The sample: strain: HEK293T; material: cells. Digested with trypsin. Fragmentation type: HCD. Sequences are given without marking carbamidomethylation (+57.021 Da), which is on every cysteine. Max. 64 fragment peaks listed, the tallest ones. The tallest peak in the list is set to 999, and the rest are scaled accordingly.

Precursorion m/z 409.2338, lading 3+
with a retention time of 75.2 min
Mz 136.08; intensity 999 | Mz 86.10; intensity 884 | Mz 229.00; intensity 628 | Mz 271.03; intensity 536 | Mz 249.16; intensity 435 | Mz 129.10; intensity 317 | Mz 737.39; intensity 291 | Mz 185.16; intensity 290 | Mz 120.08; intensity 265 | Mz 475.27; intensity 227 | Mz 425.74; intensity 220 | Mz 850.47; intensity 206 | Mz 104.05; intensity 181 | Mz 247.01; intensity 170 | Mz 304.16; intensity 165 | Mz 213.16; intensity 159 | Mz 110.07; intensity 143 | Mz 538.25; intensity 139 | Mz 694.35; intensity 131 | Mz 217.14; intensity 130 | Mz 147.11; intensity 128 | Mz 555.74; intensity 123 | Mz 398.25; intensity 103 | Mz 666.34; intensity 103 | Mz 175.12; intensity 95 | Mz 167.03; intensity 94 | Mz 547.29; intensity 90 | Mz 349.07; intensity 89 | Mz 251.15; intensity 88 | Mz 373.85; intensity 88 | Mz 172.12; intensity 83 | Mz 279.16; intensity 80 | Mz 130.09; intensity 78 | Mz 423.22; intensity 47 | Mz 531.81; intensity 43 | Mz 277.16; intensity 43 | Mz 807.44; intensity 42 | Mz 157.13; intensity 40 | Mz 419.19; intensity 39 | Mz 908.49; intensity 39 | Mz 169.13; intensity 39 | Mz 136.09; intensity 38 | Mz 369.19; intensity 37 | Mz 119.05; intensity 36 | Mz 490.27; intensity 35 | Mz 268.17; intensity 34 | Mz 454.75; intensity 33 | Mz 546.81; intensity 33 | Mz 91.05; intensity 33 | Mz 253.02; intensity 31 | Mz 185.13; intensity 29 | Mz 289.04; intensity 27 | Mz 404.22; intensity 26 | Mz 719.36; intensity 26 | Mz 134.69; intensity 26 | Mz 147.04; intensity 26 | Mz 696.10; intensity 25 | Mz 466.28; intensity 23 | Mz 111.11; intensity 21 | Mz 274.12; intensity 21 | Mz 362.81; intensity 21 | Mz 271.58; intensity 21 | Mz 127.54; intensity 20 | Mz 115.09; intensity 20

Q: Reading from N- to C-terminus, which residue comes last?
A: The residue is lysine (K).

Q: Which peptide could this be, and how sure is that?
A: YIVLAKDFEK
Confidence: very strong

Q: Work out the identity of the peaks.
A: 136.08: imm(Y); 86.10: imm(L/I); 249.16: a2; 129.10: y1-H2O; 737.39: y6; 185.16: IV-CO internal; 120.08: imm(F); 475.27: y8²⁺; 425.74: y7²⁺; 850.47: y7; 213.16: IV internal; 538.25: y4; 147.11: y1; 666.34: y5; 130.09: y1-NH3; 423.22: y3; 531.81: y9²⁺; 277.16: b2; 157.13: LA-CO internal; 369.19: y6²⁺; 185.13: LA internal; 719.36: y6-H2O

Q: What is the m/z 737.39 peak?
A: For m/z 737.39, the assignment is y6: the last 6 residues (AKDFEK), charge 1+.